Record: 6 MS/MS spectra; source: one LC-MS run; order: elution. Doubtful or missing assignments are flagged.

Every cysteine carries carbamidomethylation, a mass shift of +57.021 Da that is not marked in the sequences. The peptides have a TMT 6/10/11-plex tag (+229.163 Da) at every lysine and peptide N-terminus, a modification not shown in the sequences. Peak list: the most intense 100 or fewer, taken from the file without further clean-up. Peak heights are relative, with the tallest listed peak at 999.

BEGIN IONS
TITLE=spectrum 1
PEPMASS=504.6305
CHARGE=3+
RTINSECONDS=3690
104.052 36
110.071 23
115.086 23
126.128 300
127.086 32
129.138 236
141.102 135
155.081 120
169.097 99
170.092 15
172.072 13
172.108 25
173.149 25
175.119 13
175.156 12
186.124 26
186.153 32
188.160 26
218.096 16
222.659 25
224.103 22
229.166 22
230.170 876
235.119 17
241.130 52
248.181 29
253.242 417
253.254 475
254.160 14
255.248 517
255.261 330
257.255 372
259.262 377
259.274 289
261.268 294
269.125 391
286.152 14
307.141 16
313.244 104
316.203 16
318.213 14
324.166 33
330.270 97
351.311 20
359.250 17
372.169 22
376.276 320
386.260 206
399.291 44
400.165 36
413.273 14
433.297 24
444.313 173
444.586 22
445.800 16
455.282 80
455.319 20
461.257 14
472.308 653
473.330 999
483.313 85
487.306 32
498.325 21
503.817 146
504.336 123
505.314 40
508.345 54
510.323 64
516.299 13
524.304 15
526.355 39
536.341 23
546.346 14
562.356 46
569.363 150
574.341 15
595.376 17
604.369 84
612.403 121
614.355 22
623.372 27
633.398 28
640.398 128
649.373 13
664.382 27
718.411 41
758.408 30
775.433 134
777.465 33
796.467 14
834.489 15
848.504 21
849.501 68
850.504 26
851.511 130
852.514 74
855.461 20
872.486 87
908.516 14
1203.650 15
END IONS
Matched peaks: none
Top candidate: unidentified

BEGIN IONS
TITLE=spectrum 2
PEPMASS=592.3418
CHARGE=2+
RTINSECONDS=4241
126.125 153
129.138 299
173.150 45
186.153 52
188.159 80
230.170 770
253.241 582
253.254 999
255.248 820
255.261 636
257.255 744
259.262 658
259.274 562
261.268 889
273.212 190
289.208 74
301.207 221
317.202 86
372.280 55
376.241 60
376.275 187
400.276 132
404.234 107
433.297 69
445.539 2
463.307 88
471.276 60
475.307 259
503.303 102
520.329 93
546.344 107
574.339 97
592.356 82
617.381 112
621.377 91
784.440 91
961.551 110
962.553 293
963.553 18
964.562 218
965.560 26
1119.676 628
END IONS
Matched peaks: none
Top candidate: not identified

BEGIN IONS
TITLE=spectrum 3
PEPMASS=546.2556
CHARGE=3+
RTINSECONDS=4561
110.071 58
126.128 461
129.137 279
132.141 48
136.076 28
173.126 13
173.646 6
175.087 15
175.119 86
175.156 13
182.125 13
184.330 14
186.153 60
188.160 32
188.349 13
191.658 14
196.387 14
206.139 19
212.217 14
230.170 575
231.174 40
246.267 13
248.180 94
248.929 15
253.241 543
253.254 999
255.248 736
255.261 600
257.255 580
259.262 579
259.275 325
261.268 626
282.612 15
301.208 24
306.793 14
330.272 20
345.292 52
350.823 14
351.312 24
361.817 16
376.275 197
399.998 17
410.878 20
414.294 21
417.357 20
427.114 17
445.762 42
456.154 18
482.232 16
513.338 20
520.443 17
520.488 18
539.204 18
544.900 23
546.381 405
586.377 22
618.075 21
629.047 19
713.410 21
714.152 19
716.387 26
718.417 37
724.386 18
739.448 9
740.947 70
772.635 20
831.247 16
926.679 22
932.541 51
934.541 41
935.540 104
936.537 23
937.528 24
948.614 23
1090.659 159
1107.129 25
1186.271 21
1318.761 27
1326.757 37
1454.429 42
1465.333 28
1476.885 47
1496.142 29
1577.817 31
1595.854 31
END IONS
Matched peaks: none
Top candidate: not identified

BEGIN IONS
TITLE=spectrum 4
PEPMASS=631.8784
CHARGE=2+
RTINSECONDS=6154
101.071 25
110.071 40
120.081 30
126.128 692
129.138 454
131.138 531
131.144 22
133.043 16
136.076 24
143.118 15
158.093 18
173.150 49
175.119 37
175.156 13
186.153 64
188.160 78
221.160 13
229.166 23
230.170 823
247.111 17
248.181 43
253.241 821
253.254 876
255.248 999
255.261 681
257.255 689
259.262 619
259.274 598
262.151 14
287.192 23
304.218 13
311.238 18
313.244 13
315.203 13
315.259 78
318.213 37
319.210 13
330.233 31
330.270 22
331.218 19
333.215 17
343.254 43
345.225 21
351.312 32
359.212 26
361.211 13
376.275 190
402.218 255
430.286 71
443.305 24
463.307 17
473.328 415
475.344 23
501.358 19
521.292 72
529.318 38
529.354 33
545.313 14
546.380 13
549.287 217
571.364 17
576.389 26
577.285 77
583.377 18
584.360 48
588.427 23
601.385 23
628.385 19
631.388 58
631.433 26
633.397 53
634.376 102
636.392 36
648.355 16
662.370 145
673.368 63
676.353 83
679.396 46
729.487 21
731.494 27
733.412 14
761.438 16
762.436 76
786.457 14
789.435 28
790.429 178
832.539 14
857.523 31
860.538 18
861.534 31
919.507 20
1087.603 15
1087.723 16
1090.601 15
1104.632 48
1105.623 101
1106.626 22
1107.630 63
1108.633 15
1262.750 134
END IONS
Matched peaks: 376.275 is y1, 473.328 is y2, 601.385 is y3, 861.534 is y5, 287.192 is b1, 402.218 is b2, 549.287 is b3, 662.370 is b4, 790.429 is b5, 583.377 is y3-H2O, 584.360 is y3-NH3, 521.292 is a3, 634.376 is a4, 762.436 is a5, 1262.750 is p, 101.071 is immonium Q, 120.081 is immonium F, 230.170 is tag ion, 126.128 is tag reporter, 129.138 is tag reporter, 131.138 is tag reporter, 131.144 is tag reporter
Top candidate: GDFLQPK - likely

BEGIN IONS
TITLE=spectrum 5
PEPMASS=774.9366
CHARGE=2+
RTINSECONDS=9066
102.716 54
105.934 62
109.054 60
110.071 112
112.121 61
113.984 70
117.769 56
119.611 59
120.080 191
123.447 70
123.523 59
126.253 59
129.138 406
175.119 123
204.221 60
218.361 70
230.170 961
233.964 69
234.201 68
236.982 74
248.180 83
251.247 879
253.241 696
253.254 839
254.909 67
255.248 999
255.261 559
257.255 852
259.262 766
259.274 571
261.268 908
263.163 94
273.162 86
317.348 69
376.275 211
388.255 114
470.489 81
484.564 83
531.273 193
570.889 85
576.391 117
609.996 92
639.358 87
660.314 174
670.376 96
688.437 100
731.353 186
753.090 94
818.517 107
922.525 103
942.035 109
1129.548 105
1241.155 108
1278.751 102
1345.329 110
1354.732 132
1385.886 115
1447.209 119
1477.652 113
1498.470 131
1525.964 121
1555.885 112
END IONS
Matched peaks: 376.275 is y1, 576.391 is y3, 818.517 is y5, 531.273 is b2, 660.314 is b3, 731.353 is b4, 388.255 is a1, 230.170 is tag ion, 129.138 is tag reporter
Top candidate: WDEALESLK - likely

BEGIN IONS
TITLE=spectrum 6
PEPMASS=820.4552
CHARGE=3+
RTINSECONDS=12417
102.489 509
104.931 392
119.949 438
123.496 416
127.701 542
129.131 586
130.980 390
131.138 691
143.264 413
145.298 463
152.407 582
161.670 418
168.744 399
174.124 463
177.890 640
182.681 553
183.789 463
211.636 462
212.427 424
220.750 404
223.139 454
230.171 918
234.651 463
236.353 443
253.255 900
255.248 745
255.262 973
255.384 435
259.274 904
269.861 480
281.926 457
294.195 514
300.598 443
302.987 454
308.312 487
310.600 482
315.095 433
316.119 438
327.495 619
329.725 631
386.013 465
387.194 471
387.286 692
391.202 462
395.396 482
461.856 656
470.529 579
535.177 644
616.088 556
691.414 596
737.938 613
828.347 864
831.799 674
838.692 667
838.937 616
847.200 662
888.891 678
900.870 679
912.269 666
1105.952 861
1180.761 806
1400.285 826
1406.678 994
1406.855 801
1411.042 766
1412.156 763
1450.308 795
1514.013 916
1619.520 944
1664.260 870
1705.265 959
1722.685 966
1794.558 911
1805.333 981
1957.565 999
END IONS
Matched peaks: none
Top candidate: no reliable match

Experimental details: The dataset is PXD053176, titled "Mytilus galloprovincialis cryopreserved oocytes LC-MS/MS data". Sample organism: Mytilus galloprovincialis. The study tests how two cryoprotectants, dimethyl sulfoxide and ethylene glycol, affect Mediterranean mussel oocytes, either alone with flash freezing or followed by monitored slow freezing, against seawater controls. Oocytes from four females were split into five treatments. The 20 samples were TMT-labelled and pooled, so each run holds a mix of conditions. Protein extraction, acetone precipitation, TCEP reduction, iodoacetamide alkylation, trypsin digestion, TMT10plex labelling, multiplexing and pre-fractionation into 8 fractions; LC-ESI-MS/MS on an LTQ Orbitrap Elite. Sample conditions: material: oocytes; multiplexed conditions: seawater control, DMSO 1.5 M, ethylene glycol 1.5 M, each cryoprotectant with flash freezing or monitored slow freezing; fraction: 5. The proteins had been digested by trypsin. Acquisition was done on LTQ Orbitrap Elite.